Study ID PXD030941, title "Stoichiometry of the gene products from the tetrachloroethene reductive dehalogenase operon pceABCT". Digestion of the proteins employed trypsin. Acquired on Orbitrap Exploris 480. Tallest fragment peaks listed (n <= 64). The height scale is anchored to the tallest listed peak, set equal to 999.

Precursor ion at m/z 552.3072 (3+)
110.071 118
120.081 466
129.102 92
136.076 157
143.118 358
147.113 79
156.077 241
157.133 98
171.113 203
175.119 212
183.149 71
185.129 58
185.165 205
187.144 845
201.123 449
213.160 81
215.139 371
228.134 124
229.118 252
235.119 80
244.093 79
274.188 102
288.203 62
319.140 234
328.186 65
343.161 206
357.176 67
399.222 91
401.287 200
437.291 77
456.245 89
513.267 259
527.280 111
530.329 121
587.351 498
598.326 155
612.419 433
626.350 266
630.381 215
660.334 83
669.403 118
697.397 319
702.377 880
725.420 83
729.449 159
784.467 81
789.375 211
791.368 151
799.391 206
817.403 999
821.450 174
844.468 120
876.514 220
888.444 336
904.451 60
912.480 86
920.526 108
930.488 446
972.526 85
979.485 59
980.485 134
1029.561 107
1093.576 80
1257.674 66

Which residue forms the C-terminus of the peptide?
It is arginine (R).

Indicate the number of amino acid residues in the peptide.
It contains 15 residues.

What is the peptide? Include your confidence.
{"AVVQDIVLDN(+0.98)GELLR": "99%"}

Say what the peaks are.
a(2) (143.12), b(2) (171.11), y(1) (175.12), y(2) (288.20), DIV internal (328.19), VQD internal (343.16), QDI internal (357.18), y(3) (401.29), VQDI internal (456.25), b(5) (513.27), y(4) (530.33), y(5) (587.35), b(6) (626.35), y(6) (702.38), b(7) (725.42), y(7)-H2O (799.39), y(7) (817.40), y(8)-H2O (912.48), y(8) (930.49), y(9) (1029.56), y(11) (1257.67)

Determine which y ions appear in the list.
y1, y2, y3, y4, y5, y6, y7, y8, y9 and y11.

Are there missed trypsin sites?
Zero.

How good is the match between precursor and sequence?
Calc. m/z 552.3052, error +3.6 ppm.